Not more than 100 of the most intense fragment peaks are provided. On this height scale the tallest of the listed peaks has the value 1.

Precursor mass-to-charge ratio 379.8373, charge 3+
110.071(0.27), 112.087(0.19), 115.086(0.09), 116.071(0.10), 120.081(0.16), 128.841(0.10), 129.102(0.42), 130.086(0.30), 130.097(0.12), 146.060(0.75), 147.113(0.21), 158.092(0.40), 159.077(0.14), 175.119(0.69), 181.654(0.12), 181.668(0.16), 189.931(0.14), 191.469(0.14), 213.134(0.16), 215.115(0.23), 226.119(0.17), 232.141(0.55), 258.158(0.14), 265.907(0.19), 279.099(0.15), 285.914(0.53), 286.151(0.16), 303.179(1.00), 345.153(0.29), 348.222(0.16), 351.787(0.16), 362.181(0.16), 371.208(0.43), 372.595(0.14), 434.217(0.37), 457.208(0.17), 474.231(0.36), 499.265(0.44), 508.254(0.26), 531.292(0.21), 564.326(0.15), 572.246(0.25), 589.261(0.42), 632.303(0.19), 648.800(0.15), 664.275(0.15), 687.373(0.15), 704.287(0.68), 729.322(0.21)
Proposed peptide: RTTDDDMAGR (0.99)
Theoretical neutral mass: 1136.4880 Da; Precursor mass error: +1.8 ppm; Organism: Mycobacterium tuberculosis; Neutral mass: 1136.490 Da
Annotated peaks: 175.119: y1; 232.141: y2; 303.179: y3; 434.217: y4; 664.275: y6; 258.158: b2; 474.231: b4; 589.261: b5; 704.287: b6; 158.092: y1-NH3; 215.115: y2-NH3; 286.151: y3-NH3; 457.208: b4-NH3; 112.087: imm(R-NH3)

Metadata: Species sampled: Mycobacterium tuberculosis H37Rv. Digested with trypsin. Instrument = Orbitrap Eclipse.